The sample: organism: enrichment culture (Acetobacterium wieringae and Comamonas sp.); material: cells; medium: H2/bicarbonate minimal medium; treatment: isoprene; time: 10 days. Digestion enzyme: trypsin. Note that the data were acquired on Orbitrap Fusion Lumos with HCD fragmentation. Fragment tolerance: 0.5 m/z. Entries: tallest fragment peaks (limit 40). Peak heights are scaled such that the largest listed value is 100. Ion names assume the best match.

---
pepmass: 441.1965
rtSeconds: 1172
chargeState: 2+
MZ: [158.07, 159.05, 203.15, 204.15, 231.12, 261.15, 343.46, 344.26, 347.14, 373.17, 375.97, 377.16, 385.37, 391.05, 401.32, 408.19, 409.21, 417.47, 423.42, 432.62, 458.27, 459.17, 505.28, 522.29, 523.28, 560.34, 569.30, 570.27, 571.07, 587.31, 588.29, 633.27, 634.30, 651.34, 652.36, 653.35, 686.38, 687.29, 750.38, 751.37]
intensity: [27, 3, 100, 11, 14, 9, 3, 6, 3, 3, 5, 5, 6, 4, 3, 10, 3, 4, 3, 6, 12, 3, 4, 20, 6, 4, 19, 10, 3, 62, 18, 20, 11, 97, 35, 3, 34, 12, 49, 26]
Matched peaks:
| m/z | ion |
|---|---|
| 204.15 | y2 |
| 261.15 | y3 |
| 408.19 | y4 |
| 522.29 | y5 |
| 651.34 | y6 |
| 750.38 | y7 |
| 231.12 | b2 |
| 505.28 | y5-NH3 |
| 633.27 | y6-H2O |
| 203.15 | a2 |
| 409.21 | y4 M+1 |
| 523.28 | y5 M+1 |
| 652.36 | y6 M+1 |
| 751.37 | y7 M+1 |
Leading candidate: MVENM[+15.9949]GGK
Probability: 0.99
Intensity explained: 60% | Neutral mass: 880.378 Da